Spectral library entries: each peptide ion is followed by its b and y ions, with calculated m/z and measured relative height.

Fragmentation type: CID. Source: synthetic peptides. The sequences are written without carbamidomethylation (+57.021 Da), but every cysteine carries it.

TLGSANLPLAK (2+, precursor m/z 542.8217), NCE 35
215.139 19 b2
218.150 2 y2
272.160 2 b3
331.234 3 y3
359.193 4 b4
428.287 23 y4
430.230 4 b5
435.756 5 y9(2+)
492.298 4 y10(2+)
655.414 15 y6
657.357 8 b7
726.451 13 y7
813.483 7 y8
867.493 2 b9
870.504 100 y9
938.531 5 b10

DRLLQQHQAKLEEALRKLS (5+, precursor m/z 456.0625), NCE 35
219.134 2 y2
249.655 4 b4(2+)
272.135 9 b2
272.836 1 y7(3+)
313.685 8 b5(2+)
344.229 13 y6(2+)
347.229 3 y3
353.545 18 y9(3+)
364.197 2 b9(3+)
377.714 5 b6(2+)
385.219 31 b3
396.243 2 y10(3+)
406.895 2 b10(3+)
408.751 13 y7(2+)
419.922 5 y11(3+)
444.590 9 b11(3+)
446.243 18 b7(2+)
462.609 1 y12(3+)
473.272 16 y8(2+)
487.604 4 b12(3+)
498.303 35 b4
503.330 5 y4
508.295 100 y13(3+)
510.273 24 b8(2+)
529.814 23 y9(2+)
530.618 22 b13(3+)
545.791 95 b9(2+)
550.981 12 y14(3+)
554.297 9 b14(3+)
593.861 13 y10(2+)
609.839 12 b10(2+)
616.414 3 y5
626.362 15 b5
629.380 8 y11(2+)
631.362 9 y16(3+)
644.025 3 b16(3+)
666.381 2 b11(2+)
686.724 2 b17(3+)
687.451 6 y6
693.409 10 y12(2+)
730.902 1 b12(2+)
754.421 5 b6
761.939 2 y13(2+)
816.494 3 y7
891.480 1 b7

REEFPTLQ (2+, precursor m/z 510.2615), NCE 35
147.076 12 y1
260.160 13 y2
330.161 1 b5(2+)
361.208 3 y3
415.194 4 b3
437.227 8 b7(2+)
458.261 39 y4
562.262 43 b4
605.329 2 y5
659.315 1 b5
760.362 20 b6
873.446 100 b7

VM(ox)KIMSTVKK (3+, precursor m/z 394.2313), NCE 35
147.113 15 y1
238.166 7 y4(2+)
247.111 7 b2
275.208 7 y2
281.682 11 y5(2+)
310.169 11 b5(2+)
347.202 15 y6(2+)
353.685 4 b6(2+)
374.276 15 y3
375.206 37 b3
453.743 4 b8(2+)
467.791 89 y8(2+)
475.324 19 y4
488.290 11 b4
517.790 22 b9(2+)
541.309 100 y9(2+)
562.356 37 y5
619.331 7 b5
693.396 7 y6
806.480 4 y7
807.410 4 b7
906.479 7 b8

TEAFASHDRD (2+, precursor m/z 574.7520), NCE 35
231.098 19 b2
290.146 13 y2
302.135 23 b3
315.136 2 y5(2+)
350.654 5 y6(2+)
372.669 2 b7(2+)
405.173 11 y3
424.188 15 y7(2+)
449.203 5 b4
459.707 100 y8(2+)
508.233 20 b9(2+)
520.240 4 b5
524.228 6 y9(2+)
542.232 20 y4
629.264 54 y5
700.301 57 y6
744.331 5 b7
847.369 34 y7
859.358 12 b8
918.406 35 y8